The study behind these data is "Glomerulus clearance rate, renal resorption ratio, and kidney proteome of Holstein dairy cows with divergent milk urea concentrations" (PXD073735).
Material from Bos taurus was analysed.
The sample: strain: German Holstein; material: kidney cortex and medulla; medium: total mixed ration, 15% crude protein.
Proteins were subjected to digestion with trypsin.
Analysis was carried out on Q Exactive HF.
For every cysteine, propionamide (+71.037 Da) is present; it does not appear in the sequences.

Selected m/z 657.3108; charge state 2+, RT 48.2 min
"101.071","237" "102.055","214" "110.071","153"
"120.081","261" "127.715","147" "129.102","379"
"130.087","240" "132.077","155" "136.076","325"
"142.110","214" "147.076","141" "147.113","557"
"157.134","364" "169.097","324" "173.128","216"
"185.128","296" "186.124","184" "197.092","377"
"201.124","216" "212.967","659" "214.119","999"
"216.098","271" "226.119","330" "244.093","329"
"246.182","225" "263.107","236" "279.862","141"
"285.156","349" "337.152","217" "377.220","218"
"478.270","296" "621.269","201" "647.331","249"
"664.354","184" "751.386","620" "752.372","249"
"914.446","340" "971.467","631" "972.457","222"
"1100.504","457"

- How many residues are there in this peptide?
  The peptide is 11 residues long.

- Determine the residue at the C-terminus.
  K, lysine.

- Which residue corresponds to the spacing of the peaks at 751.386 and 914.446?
  The peaks are 163.060 apart, matching tyrosine (Y) with residue mass 163.063.

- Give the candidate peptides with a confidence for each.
  VNEGYSWTMVK
Match confidence: confident, 99%

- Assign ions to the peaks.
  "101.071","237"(?) "102.055","214"(Imm-E) "110.071","153"(?)
"120.081","261"(?) "127.715","147"(?) "129.102","379"(y1-H2O)
"130.087","240"(y1-NH3) "132.077","155"(?) "136.076","325"(Imm-Y)
"142.110","214"(?) "147.076","141"(?) "147.113","557"(y1)
"157.134","364"(?) "169.097","324"(?) "173.128","216"(?)
"185.128","296"(?) "186.124","184"(a2) "197.092","377"(b2-NH3)
"201.124","216"(?) "212.967","659"(?) "214.119","999"(b2)
"216.098","271"(NE-CO internal) "226.119","330"(?) "244.093","329"(NE internal)
"246.182","225"(y2) "263.107","236"(?) "279.862","141"(?)
"285.156","349"(?) "337.152","217"(?) "377.220","218"(y3)
"478.270","296"(y4) "621.269","201"(?) "647.331","249"(?)
"664.354","184"(y5) "751.386","620"(y6) "752.372","249"(?)
"914.446","340"(y7) "971.467","631"(y8) "972.457","222"(?)
"1100.504","457"(y9)

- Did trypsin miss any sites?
  Missed sites: 0.

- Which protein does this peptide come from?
  Family with sequence similarity 151 member B (FAM151B, A0A3Q1N8K4), residues 189 to 199.